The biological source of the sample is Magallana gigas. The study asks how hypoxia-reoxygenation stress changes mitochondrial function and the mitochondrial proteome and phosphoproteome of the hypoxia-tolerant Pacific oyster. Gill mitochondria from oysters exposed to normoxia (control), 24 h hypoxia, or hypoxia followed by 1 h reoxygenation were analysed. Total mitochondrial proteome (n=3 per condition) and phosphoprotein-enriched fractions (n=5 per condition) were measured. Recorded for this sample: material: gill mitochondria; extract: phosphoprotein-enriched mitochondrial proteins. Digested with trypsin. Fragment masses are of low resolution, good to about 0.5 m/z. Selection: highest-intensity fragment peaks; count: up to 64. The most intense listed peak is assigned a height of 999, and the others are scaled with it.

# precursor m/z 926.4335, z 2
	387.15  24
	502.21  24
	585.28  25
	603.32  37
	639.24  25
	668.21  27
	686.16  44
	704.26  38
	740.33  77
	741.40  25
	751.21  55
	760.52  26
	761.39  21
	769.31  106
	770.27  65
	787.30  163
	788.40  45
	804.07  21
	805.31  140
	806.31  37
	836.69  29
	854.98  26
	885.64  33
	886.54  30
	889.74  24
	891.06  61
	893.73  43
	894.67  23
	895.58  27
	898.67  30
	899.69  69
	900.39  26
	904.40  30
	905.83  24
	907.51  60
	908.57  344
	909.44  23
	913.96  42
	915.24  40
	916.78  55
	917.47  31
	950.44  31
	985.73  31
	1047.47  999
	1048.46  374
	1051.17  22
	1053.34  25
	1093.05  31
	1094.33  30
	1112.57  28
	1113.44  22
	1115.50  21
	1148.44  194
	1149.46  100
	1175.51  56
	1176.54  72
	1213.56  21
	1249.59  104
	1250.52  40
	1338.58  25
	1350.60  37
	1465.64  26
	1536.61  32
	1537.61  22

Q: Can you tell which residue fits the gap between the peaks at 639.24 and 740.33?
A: The interval measures 101.09 and matches threonine (T), residue mass 101.05.

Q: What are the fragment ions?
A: b(3) 387.15 | b(4) 502.21 | b(5)-H2O 585.28 | b(5) 603.32 | y(5) 639.24 | b(6)-H2O 686.16 | b(6) 704.26 | y(6) 740.33 | y(6) isotope 741.40 | y(14)^2+ 769.31 | b(7)-H2O 787.30 | b(7)-H2O isotope 788.40 | b(7) 805.31 | b(7) isotope 806.31 | precursor-H2O^2+ 917.47 | y(8) 950.44 | y(9) 1047.47 | y(9) isotope 1048.46 | b(10) 1112.57 | b(10) isotope 1113.44 | y(10) 1148.44 | y(10) isotope 1149.46 | b(11) 1213.56 | y(11) 1249.59 | y(11) isotope 1250.52 | y(12) 1350.60 | y(13) 1465.64

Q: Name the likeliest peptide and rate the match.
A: WEADTTTPPITMMTTR (confident, 99%)

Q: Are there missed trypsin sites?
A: No missed cleavages.